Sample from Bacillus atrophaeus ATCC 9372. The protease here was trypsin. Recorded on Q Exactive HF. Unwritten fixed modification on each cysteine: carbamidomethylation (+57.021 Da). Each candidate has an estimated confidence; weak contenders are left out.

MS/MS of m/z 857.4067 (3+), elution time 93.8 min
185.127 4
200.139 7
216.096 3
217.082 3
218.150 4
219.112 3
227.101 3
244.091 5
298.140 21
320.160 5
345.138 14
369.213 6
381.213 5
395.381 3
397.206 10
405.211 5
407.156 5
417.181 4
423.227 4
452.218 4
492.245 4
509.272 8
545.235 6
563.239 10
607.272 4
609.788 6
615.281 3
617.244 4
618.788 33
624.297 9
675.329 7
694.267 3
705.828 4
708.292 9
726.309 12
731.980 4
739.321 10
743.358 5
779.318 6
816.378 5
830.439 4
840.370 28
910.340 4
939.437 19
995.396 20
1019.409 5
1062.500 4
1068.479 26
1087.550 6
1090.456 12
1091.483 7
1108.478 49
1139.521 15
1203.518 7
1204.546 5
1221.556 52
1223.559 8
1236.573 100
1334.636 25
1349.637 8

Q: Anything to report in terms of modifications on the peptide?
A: None.

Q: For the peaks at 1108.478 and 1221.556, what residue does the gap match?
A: A residue mass of 113.084, that of leucine or isoleucine (L/I), matches the observed gap of 113.078.

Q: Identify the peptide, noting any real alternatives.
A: AKYEDGDTDLIIPAEVTDDQYAK (0.99)

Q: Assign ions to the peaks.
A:
y2 +AK 218.150
y3 +Y 381.213
y4 +Q 509.272
y5 +D 624.297
y6 +D 739.321
y7 +T 840.370
y8 +V 939.437
y9 +E 1068.479
y10 +A 1139.521
y11 +P 1236.573
y11 2+ 618.788
y12 +I 1349.637
y12 2+ 675.329
b2 +AK 200.139
b4 +YE 492.245
b5 +D 607.272
b7 +GD 779.318
b9 +TD 995.396
b10 +L 1108.478
b11 +I 1221.556
b12 +I 1334.636
y11-H2O 2+ 609.788
b10-H2O 1090.456
b11-NH3 1204.546
b14-NH3 2+ 743.358
DQ-CO internal 216.096
DT internal 217.082
DQ internal 244.091
PAE internal 298.140
PAEV internal 397.206
DQY internal 407.156

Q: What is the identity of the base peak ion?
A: m/z 1236.573 represents y11, namely the last 11 residues (PAEVTDDQYAK), charge 1+.

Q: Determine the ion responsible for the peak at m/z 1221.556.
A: The ion at m/z 1221.556 is b11, corresponding to the first 11 residues (AKYEDGDTDLI), charge 1+.